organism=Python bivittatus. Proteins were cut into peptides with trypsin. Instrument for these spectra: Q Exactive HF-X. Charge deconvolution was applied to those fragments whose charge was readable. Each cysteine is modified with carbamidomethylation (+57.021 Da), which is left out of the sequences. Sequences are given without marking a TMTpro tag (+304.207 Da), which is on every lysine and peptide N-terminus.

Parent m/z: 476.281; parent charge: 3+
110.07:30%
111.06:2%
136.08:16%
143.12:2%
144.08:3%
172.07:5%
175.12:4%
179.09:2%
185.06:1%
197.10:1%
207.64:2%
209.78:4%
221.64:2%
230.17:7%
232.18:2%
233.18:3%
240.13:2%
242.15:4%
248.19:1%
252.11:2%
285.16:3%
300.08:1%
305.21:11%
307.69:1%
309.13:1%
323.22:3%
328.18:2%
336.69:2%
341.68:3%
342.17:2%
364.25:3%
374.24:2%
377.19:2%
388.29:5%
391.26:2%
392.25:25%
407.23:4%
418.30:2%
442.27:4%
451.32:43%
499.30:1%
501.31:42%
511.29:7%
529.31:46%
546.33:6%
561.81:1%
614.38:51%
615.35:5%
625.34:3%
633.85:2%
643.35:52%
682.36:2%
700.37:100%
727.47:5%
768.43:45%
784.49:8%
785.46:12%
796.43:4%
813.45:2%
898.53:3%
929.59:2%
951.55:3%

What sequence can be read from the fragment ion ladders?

The precursor ion (m/z 476.281, charge 3+) has a neutral mass of 1425.821 Da.

y-ion series, C-terminus onward, starting at 19.018 (water plus a proton):
y1 451.32: +432.30 = K(+304.21)
y2 614.38: +163.06 = Y
y3 727.47: +113.09 = L/I
y4 784.49: +57.02 = G
y5 898.53: +114.04 = N
Last y -> MH+ (whole peptide): 528.30 = maybe H + S, after taking off the terminal +304.21; order not shown

b ladder as read from the N-terminus, with a proton (1.007) as the base:
b1 392.25: +391.24 = S with the terminal +304.21
b2 529.31: +137.06 = H
b3 643.35: +114.04 = N
b4 700.37: +57.02 = G
b5 813.45: +113.08 = L/I
The gap from the last b ion to the whole peptide (MH+, less water) is 595.37, which corresponds to maybe K(+304.21) + Y; order not shown

Match = SHNGLYK, mass (calc.) = 1425.823 Da. The mass differences alone cannot distinguish L from I.

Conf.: confident, 99%
Fragment matches: b4 (700.37); b3 (643.35); y2 (614.38); b2 (529.31); y1 (451.32); a2 (501.31); immonium H (110.07); b1 (392.25); immonium Y (136.08); a5 (785.46); tag ion (305.21); y4 (784.49); b2-H2O (511.29); int NG (172.07); a3 (615.35); y3 (727.47); b5++ (407.23); b5-NH3 (796.43); int NGL (285.16); y5 (898.53); b4-H2O++ (341.68); int NG-CO (144.08); b3-H2O (625.34); int HN (252.11); b4-NH3++ (342.17); b5 (813.45); b4-H2O (682.36); y2++ (307.69); int HNG (309.13)